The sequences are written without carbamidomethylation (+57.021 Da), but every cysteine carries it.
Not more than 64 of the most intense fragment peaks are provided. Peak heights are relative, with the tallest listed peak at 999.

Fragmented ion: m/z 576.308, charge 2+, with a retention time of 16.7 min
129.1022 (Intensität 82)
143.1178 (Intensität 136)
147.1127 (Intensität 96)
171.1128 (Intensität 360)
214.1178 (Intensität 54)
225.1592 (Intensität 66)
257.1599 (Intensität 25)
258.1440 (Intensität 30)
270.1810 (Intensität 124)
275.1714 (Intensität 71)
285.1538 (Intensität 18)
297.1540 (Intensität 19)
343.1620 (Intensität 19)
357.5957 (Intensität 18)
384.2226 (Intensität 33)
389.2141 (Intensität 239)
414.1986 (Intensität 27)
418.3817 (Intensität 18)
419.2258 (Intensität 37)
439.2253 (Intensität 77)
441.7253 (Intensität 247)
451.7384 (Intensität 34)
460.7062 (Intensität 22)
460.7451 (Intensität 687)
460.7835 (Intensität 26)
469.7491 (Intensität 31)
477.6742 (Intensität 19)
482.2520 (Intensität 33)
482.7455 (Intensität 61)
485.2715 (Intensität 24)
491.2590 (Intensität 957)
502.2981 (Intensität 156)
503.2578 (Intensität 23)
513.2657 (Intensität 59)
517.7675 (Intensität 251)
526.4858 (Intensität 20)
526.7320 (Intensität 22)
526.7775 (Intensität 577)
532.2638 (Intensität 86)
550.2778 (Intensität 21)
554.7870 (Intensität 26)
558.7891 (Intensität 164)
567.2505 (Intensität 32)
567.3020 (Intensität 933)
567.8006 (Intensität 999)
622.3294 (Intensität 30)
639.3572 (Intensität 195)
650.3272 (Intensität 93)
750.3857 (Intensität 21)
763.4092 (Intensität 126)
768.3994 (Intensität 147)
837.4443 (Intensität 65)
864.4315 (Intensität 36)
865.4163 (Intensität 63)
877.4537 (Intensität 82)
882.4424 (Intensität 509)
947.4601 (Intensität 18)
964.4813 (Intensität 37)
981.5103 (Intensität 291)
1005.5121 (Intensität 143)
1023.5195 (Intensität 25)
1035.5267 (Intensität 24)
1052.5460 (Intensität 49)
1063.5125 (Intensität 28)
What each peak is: y1 = 147.1127; y2 = 275.1714; y3 = 389.2141; y4 = 502.2981; y5 = 639.3572; y6 = 768.3994; y7 = 882.4424; y7++ = 441.7253; y8 = 981.5103; y8++ = 491.2590; y9 = 1052.5460; y9++ = 526.7775; b2 = 171.1128; b3 = 270.1810; b4 = 384.2226; b5 = 513.2657; b6 = 650.3272; b7 = 763.4092; b8 = 877.4537; b8++ = 439.2253; b9 = 1005.5121; b9++ = 503.2578; y1-H2O = 129.1022; y2-H2O = 257.1599; y2-NH3 = 258.1440; y4-NH3 = 485.2715; y5-NH3 = 622.3294; y6-H2O = 750.3857; y7-H2O = 864.4315; y7-NH3 = 865.4163; y8-NH3 = 964.4813; y8-H2O++ = 482.2520; y8-NH3++ = 482.7455; y9-NH3 = 1035.5267; y9-H2O++ = 517.7675; a2 = 143.1178; precursor-H2O++ = 567.3020; precursor-NH3++ = 567.8006; internal-VN = 214.1178; internal-AVN = 285.1538; internal-VNE = 343.1620; internal-AVNE = 414.1986
Top hit: VAVNEHLNQK (confidence 0.90)
Modifications: none
Formula: C49H82N16O16
Intensity explained: 84%

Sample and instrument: Conditions of this sample: run type: standard. Fragmented by HCD. Sample: chemically synthesised peptides.